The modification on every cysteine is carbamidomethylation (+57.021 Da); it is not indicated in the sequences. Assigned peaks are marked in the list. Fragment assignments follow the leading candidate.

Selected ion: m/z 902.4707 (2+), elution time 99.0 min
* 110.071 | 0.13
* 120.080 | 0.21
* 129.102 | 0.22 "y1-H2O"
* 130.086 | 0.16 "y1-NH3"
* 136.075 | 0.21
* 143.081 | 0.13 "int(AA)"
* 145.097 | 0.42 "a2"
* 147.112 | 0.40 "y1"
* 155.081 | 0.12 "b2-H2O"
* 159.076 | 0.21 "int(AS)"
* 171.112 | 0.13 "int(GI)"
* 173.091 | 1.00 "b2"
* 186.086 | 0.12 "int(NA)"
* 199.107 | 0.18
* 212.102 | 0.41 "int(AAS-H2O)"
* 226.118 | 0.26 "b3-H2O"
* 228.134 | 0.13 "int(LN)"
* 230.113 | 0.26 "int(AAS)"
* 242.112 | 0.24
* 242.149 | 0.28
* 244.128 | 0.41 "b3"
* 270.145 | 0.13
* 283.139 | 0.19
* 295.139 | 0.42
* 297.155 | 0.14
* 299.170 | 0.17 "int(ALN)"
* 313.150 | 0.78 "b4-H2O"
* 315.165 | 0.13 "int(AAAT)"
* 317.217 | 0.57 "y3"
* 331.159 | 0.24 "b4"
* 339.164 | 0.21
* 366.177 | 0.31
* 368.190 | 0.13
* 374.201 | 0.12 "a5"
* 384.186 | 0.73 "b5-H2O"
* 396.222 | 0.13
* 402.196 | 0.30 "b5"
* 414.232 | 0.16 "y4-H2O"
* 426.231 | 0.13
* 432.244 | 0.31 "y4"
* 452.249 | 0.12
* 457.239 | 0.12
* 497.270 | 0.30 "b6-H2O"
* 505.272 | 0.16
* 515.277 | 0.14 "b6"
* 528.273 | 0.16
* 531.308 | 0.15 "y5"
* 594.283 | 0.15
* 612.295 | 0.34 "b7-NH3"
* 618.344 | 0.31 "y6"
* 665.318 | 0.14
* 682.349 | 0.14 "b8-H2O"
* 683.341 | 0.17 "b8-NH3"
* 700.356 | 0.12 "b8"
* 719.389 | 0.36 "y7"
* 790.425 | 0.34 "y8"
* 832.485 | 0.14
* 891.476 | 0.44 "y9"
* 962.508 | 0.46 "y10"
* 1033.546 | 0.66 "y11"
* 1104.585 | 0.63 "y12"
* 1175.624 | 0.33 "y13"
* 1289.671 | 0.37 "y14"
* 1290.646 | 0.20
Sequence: TAASALNAAAATATSVDGIK - 99%
Mods: none; Formula: C75H130N22O29; Precursor neutral mass: 1802.927 Da

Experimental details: Cleaved with trypsin. Fragmentation by HCD; spectra measured on Q Exactive.